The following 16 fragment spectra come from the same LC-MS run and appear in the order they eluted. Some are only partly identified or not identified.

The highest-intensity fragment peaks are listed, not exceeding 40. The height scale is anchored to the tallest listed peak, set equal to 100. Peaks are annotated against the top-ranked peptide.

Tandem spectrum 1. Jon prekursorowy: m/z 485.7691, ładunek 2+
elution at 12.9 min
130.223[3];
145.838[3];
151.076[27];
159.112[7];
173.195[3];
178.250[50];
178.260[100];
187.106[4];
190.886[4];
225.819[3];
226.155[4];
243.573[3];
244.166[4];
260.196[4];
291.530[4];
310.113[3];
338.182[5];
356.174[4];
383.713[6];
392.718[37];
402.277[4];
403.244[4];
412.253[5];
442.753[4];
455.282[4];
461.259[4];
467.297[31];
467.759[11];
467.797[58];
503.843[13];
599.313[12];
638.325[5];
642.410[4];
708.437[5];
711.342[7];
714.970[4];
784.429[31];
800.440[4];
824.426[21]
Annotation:
  260.196 y2 +LK
  599.313 y5 +DSH
  784.429 y7 +GK
  392.718 y7^2+
  187.106 b2 +SV
  711.342 b7
  356.174 b7^2+
  824.426 b8 +L
  383.713 y7-18^2+
  159.112 a2
  338.182 int(SHL)
Peptide: SVGKDSHLK
Estimated confidence: 95%
Runners-up: none

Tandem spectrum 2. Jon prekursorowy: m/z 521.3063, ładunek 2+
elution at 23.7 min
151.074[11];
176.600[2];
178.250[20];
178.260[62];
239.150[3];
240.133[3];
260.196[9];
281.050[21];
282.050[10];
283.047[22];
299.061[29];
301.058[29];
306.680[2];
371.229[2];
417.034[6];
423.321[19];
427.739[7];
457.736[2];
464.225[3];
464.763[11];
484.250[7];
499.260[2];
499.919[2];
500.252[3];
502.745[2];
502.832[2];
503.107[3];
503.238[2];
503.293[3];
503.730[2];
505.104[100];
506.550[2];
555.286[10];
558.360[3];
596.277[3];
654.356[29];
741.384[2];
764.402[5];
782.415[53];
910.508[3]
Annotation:
  260.196 y2 +KL
  558.360 y5 +AVQ
  484.250 b4
  555.286 b5 +A
  654.356 b6 +V
  782.415 b7 +Q
  910.508 b8 +K
  371.229 y3-17
  764.402 b7-18
Peptide: RTPEAVQKL
Estimated confidence: 99%
Runners-up: none

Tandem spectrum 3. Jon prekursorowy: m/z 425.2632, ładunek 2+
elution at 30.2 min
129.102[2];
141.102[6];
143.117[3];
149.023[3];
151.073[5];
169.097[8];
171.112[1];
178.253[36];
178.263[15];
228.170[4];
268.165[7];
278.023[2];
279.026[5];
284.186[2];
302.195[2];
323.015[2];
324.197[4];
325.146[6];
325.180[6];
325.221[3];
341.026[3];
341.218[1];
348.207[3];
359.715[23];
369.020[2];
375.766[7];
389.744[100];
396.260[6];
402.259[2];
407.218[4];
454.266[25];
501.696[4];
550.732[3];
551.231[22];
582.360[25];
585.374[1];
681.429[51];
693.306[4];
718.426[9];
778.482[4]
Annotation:
  454.266 y5
  582.360 y6 +K
  681.429 y7 +V
  341.218 y7^2+
  778.482 y8 +P
  389.744 y8^2+
  169.097 b2 +AP
  268.165 b3 +V
  396.260 b4 +K
  324.197 b7^2+ +PGP
  718.426 b8 +A
  359.715 b8^2+
  141.102 a2
  228.170 int(VK)
  325.221 int(PVK)
Peptide: APVKPGPAL
Estimated confidence: 99%
Runners-up: none

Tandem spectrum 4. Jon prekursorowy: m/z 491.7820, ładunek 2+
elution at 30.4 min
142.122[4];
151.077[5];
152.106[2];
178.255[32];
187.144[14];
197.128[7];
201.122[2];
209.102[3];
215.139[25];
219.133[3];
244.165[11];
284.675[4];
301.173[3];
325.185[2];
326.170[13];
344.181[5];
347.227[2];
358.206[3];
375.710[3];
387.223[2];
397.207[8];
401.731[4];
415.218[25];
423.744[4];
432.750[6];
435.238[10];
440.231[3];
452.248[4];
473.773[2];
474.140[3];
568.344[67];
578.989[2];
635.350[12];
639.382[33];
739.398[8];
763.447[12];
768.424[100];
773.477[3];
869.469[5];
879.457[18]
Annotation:
  244.165 y2 +PK
  358.206 y3 +N
  568.344 y5 +PL
  284.675 y5^2+
  639.382 y6 +A
  768.424 y7 +E
  869.469 y8 +T
  435.238 y8^2+
  215.139 b2 +LT
  344.181 b3 +E
  415.218 b4 +A
  739.398 b7 +PLN
  375.710 y7-18^2+
  197.128 b2-18
  326.170 b3-18
  397.207 b4-18
  187.144 a2
  387.223 a4
  325.185 int(PLN)
Peptide: LTEAPLNPK
Estimated confidence: 99%
Runners-up: none

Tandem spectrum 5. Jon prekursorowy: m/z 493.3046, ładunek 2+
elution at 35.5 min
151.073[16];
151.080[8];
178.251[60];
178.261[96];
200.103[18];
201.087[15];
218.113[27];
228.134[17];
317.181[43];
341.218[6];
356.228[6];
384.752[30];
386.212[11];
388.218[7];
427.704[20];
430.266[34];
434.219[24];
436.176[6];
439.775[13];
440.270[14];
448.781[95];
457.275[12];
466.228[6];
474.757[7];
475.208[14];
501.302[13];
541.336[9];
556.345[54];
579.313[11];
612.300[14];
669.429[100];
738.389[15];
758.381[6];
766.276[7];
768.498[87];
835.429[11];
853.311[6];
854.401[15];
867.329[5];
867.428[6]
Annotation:
  218.113 y2 +QA
  317.181 y3 +V
  430.266 y4 +I
  457.275 b4
  556.345 b5 +V
  669.429 b6 +I
  768.498 b7 +V
  384.752 b7^2+
  448.781 b8^2+ +Q
  200.103 y2-18
  201.087 y2-17
  439.775 b8-18^2+
  440.270 b8-17^2+
  228.134 int(VQ)
  341.218 int(QVI)
Peptide: KTVQVIVQA
Estimated confidence: 99%
Runners-up: none

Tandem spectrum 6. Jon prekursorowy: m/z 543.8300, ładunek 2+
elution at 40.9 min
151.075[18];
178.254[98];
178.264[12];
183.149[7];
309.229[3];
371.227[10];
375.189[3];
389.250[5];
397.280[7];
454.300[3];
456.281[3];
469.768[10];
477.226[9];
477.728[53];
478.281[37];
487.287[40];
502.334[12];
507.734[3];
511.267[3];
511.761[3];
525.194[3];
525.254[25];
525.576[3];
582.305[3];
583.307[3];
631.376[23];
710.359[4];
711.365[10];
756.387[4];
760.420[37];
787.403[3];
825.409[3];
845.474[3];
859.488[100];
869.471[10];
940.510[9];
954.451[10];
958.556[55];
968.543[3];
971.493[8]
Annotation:
  389.250 y3 +TRI
  502.334 y4 +L
  631.376 y5 +E
  760.420 y6 +E
  859.488 y7 +V
  958.556 y8 +V
  456.281 b4
  478.281 b8^2+
  309.229 b3-18
  469.768 b8-17^2+
Peptide: KVVEELTRI
Estimated confidence: 99%
Runners-up: none

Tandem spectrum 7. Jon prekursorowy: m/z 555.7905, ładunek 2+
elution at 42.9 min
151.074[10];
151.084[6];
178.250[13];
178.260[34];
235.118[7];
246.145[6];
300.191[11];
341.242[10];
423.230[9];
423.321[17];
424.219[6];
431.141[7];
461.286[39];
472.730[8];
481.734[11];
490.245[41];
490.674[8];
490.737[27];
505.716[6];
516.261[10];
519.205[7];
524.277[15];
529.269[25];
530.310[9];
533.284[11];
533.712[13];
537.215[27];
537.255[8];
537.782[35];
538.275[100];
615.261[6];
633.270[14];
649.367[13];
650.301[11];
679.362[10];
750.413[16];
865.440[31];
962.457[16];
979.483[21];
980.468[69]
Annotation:
  246.145 y2 +NL
  650.301 y6
  235.118 b2 +HP
  461.286 b4 +II
  649.367 b6 +ST
  750.413 b7 +T
  865.440 b8 +D
  979.483 b9 +N
  490.245 b9^2+
  633.270 y6-17
  530.310 b5-18
  424.219 b8-18^2+
  962.457 b9-17
  481.734 b9-17^2+
Peptide: HPIISTTDNL
Estimated confidence: 99%
Runners-up: none

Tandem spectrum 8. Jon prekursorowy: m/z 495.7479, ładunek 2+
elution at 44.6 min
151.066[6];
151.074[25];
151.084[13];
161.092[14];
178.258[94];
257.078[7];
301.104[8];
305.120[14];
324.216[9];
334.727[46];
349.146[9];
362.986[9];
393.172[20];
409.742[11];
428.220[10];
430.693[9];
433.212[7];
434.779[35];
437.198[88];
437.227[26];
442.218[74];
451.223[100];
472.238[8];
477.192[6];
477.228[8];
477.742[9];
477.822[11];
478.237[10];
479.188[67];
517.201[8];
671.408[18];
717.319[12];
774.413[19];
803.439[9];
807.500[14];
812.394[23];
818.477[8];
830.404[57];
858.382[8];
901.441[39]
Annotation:
  161.092 y2 +AA
  774.413 y7
  517.201 b4
  717.319 b6 +IS
  830.404 b7 +I
  901.441 b8 +A
  451.223 b8^2+
  812.394 b7-18
  442.218 b8-18^2+
Peptide: SEYHISIAA
Estimated confidence: 99%
Runners-up: none

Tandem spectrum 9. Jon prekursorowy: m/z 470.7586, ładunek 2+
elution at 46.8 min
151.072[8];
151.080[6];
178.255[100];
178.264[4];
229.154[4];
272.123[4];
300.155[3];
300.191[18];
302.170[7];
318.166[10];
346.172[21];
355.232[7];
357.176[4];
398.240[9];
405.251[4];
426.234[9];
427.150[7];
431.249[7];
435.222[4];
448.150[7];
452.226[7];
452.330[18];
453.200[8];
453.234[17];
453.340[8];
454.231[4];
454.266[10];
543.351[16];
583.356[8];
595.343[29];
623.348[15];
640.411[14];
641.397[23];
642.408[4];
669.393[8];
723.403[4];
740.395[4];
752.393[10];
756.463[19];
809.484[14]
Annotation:
  346.172 y3 +QQA
  669.393 y6 +PLL
  272.123 b3 +AEA
  595.343 b6 +PLL
  723.403 b7 +Q
Peptide: AEAPLLQQA
Estimated confidence: 75%
Runners-up: GVPQQIEVA [5%]

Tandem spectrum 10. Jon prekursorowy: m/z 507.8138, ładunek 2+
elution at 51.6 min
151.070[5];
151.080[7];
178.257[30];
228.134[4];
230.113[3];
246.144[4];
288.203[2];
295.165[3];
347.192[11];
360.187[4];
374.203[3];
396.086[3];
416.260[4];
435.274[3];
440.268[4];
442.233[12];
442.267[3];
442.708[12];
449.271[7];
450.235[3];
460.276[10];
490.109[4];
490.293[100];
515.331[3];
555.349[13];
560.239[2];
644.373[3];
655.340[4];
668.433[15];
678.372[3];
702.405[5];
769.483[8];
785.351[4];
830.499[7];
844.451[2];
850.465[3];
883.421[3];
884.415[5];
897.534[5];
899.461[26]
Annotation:
  246.144 y2 +QV
  347.192 y3 +T
  460.276 y4 +L
  702.405 y6 +EI
  830.499 y7 +K
  442.267 b4
  555.349 b5 +I
  668.433 b6 +L
  769.483 b7 +T
  897.534 b8 +Q
  449.271 b8^2+
  228.134 y2-18
  440.268 b8-18^2+
Peptide: AIKEILTQV
Estimated confidence: 99%
Runners-up: none

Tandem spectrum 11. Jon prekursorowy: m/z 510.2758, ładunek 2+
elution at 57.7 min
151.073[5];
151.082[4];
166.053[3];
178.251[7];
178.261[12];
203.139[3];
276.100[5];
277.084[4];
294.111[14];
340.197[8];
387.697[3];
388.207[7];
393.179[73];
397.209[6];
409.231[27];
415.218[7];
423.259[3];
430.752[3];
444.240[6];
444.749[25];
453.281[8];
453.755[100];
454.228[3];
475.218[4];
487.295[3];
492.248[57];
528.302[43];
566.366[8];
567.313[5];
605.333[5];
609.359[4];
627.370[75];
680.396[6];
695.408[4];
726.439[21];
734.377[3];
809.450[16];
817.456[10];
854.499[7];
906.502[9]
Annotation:
  166.053 y1 +M[Oxidation]
  294.111 y2 +Q
  393.179 y3 +V
  492.248 y4 +V
  605.333 y5 +I
  734.377 y6 +E
  415.218 b4
  528.302 b5 +I
  627.370 b6 +V
  726.439 b7 +V
  854.499 b8 +Q
  276.100 y2-18
  277.084 y2-17
  475.218 y4-17
  397.209 b4-18
  609.359 b6-18
Peptide: TAIEIVVQM[Oxidation]
Estimated confidence: 99%
Runners-up: none
Probable co-eluting peptide: IPNEIIHAL/2 at m/z 510.30, with y2 203.139, y3 340.197, y4 453.281, b4 454.228, y5 566.366, b5 567.313, b6 680.396, y6 695.408, y7 809.450, b7 817.456, y8 906.502

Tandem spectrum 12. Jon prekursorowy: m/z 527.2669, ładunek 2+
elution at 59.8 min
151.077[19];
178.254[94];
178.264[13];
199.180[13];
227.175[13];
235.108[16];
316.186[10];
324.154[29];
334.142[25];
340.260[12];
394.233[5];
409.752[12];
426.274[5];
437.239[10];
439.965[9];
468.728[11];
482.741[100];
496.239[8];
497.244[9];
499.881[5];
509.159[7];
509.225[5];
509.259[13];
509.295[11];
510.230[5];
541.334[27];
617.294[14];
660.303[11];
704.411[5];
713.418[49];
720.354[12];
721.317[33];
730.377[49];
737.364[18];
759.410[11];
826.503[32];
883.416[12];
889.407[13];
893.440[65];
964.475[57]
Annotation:
  324.154 y3 +YAA
  437.239 y4 +L
  720.354 y7 +GPE
  883.416 y8 +Y
  617.294 b6
  730.377 b7 +L
  893.440 b8 +Y
  964.475 b9 +A
Peptide: AVYGPELYAA
Estimated confidence: 99%
Runners-up: none

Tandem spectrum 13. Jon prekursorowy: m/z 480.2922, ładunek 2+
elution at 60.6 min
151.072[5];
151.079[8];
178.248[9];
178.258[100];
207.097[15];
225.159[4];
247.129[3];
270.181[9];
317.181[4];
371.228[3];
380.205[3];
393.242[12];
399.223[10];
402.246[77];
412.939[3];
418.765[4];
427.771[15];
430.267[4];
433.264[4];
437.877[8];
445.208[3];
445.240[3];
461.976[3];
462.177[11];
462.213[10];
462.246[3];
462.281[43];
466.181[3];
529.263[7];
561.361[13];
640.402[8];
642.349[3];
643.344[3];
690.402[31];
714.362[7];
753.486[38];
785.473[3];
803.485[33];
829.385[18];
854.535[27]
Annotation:
  207.097 y2 +TS
  433.264 y4 +LL
  561.361 y5 +K
  690.402 y6 +E
  803.485 y7 +I
  402.246 y7^2+
  270.181 b3 +GVI
  399.223 b4 +E
  640.402 b6 +KL
  753.486 b7 +L
  854.535 b8 +T
  427.771 b8^2+
  785.473 y7-18
  393.242 y7-18^2+
  418.765 b8-18^2+
  371.228 a4
Peptide: GVIEKLLTS
Estimated confidence: 99%
Runners-up: none

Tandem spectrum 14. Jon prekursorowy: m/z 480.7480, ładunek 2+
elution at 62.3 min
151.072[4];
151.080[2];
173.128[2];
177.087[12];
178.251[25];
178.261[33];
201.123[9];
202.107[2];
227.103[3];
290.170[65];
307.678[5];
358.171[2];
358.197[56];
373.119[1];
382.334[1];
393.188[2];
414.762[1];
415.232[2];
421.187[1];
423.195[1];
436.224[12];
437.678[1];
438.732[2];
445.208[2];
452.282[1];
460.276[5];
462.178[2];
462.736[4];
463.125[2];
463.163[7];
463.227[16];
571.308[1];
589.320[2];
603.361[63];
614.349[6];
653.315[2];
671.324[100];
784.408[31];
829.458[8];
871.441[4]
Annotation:
  177.087 y2 +SA
  290.170 y3 +I
  460.276 y5 +GL
  589.320 y6 +E
  671.324 b6
  784.408 b7 +I
  871.441 b8 +S
  571.308 y6-18
  653.315 b6-18
  173.128 int(IS-28)
  201.123 int(IS)
Peptide: EEIEGLISA
Estimated confidence: 99%
Runners-up: none

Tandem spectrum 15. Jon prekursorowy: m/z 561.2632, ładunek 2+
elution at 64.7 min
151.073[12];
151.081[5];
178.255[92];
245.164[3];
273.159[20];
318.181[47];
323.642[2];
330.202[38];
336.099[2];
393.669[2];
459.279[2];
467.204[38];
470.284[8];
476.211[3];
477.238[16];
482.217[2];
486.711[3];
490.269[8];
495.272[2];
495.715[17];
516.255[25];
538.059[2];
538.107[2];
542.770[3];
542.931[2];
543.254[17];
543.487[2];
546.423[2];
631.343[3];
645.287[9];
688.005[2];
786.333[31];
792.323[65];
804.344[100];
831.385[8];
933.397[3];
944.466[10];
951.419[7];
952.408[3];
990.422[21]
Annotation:
  330.202 y3 +PTL
  477.238 y4 +M[Oxidation]
  804.344 y7 +PDD
  951.419 y8 +F
  318.181 b3 +AVF
  645.287 b6 +PDD
  792.323 b7 +M[Oxidation]
  990.422 b9 +PT
  786.333 y7-18
  933.397 y8-18
Peptide: AVFPDDM[Oxidation]PTL
Estimated confidence: 99%
Runners-up: none

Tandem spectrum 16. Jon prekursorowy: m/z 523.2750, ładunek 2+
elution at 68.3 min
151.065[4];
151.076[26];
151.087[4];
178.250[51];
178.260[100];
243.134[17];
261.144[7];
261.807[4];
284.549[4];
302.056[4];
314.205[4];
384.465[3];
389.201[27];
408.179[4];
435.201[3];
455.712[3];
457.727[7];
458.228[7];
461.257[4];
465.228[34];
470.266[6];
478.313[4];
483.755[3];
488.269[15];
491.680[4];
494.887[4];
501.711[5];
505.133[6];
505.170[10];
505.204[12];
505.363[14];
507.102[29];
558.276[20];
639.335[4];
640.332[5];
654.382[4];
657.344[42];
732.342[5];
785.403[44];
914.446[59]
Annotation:
  261.144 y2 +EL
  389.201 y3 +Q
  488.269 y4 +V
  732.342 y6 +DE
  314.205 b3 +TLV
  558.276 b5 +DE
  657.344 b6 +V
  785.403 b7 +Q
  914.446 b8 +E
  243.134 y2-18
  470.266 y4-18
  639.335 b6-18
Peptide: TLVDEVQEL
Estimated confidence: 99%
Runners-up: none

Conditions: The sample was obtained from Homo sapiens. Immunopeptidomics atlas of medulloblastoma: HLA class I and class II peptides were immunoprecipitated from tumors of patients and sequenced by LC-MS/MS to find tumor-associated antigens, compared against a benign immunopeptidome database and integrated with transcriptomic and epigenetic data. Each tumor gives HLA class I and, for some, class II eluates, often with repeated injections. Sample details: material: brain tumor tissue; clinical group: medulloblastoma; extract: HLA class I immunoprecipitation (W6/32). The samples were not digested with a protease. Peptides were fragmented with CID and the spectra were recorded on Orbitrap Fusion Lumos.